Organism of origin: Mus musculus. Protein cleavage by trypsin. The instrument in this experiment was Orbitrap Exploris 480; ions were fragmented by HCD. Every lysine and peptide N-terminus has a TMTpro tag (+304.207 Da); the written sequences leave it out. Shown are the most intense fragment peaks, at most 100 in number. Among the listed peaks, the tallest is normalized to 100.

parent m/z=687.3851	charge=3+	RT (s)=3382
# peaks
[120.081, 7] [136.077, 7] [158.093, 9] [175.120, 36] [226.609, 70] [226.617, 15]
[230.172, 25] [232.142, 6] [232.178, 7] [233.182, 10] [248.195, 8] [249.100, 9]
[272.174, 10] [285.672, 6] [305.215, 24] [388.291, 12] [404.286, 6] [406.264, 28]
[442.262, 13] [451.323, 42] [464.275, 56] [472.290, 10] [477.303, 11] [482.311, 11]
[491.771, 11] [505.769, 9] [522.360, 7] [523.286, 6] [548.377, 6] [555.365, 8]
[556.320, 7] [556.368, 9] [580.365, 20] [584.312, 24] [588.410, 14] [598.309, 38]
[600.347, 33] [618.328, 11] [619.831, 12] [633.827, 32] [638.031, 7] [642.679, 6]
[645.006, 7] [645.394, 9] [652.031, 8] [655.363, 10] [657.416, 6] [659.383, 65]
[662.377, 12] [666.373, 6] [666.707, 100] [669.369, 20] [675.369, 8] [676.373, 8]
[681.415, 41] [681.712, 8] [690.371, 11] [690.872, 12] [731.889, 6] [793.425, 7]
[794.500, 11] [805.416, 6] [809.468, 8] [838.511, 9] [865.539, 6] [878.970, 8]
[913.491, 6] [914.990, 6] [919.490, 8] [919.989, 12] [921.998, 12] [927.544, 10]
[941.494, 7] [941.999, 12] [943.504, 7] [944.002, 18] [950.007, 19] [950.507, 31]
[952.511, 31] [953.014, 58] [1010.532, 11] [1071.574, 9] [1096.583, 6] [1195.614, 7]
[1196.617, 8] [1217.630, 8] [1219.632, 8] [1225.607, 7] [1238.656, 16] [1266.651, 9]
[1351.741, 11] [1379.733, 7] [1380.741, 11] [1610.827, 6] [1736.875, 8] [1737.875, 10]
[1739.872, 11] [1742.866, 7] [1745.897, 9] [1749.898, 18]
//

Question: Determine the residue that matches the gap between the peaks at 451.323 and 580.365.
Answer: A difference of 129.042 is observed; it matches glutamate (E), residue mass 129.043.

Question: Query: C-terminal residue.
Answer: Lysine [K].

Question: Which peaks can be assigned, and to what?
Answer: 136.08 -> imm. Y; 305.22 -> cleaved tag; 451.32 -> y1+; 505.77 -> b6++; 580.37 -> y2+; 598.31 -> b8++; 633.83 -> b9++; 681.42 -> y3+; 681.71 -> p-NH3+++; 690.37 -> b10++; 690.87 -> b10++ 13C; 731.89 -> b11-H2O++; 793.43 -> b4-NH3+; 794.50 -> y4+; 805.42 -> b12++; 865.54 -> y5+; 1010.53 -> b6+; 1195.61 -> b8+; 1196.62 -> b8+ 13C; 1238.66 -> a9+; 1266.65 -> b9+; 1351.74 -> a10+; 1379.73 -> b10+; 1380.74 -> b10+ 13C

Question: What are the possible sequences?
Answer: GRYEAEGQALTEK 98%

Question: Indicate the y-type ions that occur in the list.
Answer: y1, y2, y3, y4 and y5.

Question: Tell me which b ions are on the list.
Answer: b6, b8, b9, b10 and b12.